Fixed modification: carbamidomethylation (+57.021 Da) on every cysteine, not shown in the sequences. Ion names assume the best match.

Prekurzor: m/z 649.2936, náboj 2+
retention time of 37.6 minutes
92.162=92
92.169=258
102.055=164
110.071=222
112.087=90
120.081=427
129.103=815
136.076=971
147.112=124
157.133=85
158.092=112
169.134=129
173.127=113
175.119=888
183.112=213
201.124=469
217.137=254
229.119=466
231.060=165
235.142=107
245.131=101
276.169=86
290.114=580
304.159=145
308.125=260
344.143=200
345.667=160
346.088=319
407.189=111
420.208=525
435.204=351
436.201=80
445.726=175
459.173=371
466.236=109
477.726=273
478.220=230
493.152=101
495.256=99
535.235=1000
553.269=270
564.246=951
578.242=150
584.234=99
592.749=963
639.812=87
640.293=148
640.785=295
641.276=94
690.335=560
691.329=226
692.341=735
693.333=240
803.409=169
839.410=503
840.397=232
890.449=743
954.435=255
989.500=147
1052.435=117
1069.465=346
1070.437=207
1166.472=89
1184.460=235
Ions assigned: 175.12 (y1); 304.16 (y2); 435.20 (y3); 564.25 (y4); 692.34 (y5); 839.41 (y6); 420.21 (y6^2+); 954.44 (y7); 477.73 (y7^2+); 1069.47 (y8); 535.24 (y8^2+); 592.75 (y9^2+); 229.12 (b2); 344.14 (b3); 459.17 (b4); 158.09 (y1-NH3); 1052.44 (y8-NH3); 1166.47 (y9-H2O); 584.23 (y9-NH3^2+); 201.12 (a2); 231.06 (internal DD); 276.17 (internal FK); 346.09 (internal DDD); 102.06 (imm. E); 112.09 (imm. R-NH3); 120.08 (imm. F)
Putative peptide: LDDDFKEMER (secure, 99%)
Modifications: none; Chemical formula: C54H84N14O21S; Calculated mass: 1296.5656 Da; Precursor mass error: +5.4 ppm; Matched intensity: 52%; Backbone bonds with an ion: 9 of 9; Observed mass: 1296.573 Da; Order not fixed by the main ion series: none

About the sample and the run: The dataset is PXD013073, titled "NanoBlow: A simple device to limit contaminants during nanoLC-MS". The origin of the sample is Mus musculus. Sample conditions: material: brain tryptic digest; dose: 100 ng peptide injected. The proteins had been digested by trypsin. Fragmentation was carried out by HCD, with Q Exactive as the instrument.